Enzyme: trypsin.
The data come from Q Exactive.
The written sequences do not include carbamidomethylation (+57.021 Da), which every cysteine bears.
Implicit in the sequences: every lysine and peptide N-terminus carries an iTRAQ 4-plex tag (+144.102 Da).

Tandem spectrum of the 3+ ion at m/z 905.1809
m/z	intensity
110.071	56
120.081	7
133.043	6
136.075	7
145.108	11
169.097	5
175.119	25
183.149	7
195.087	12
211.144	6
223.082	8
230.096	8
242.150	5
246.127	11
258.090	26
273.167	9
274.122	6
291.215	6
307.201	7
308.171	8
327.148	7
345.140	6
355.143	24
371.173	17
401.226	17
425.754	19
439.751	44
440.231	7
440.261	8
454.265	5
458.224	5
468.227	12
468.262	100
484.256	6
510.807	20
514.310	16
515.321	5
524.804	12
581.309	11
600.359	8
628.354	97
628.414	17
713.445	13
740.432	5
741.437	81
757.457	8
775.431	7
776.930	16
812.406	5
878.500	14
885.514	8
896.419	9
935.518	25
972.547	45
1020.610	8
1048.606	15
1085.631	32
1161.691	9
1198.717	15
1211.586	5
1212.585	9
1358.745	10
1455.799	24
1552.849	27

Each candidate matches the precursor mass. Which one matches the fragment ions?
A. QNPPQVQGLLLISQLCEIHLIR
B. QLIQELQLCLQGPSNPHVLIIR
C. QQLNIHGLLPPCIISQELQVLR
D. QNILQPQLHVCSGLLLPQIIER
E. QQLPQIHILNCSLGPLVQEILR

C: QQLNIHGLLPPCIISQELQVLR. Count the b and y ions that match: 4 for A, 3 for B, 23 for C, 3 for D and 5 for E.

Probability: 99%
Peak labels: 110.071 [immonium H], 133.043 [immonium C(cam)], 145.108 [cleaved tag], 175.119 [y1+], 183.149 [int. LP-CO], 195.087 [int. HG], 211.144 [int. LP], 230.096 [int. PC-CO], 242.150 [int. QL], 246.127 [int. CI-CO], 258.090 [int. PC], 273.167 [b1+], 274.122 [int. CI], 308.171 [int. IHG], 345.140 [int. SQE], 355.143 [int. PPC], 371.173 [int. PCI], 401.226 [b2+], 439.751 [b6++], 458.224 [int. ISQE], 468.227 [int. LPPC], 468.262 [b7++], 484.256 [int. PCII], 514.310 [b3+], 524.804 [b8++], 581.309 [int. PPCII], 600.359 [a4+], 628.354 [b4+], 628.414 [y5+], 713.445 [a5+], 740.432 [y6-NH3+], 741.437 [b5+], 757.457 [y6+], 776.930 [y13++], 878.500 [b6+], 885.514 [y7+], 935.518 [b7+], 972.547 [y8+], 1020.610 [a8+], 1048.606 [b8+], 1085.631 [y9+], 1161.691 [b9+], 1198.717 [y10+], 1358.745 [y11+], 1455.799 [y12+], 1552.849 [y13+]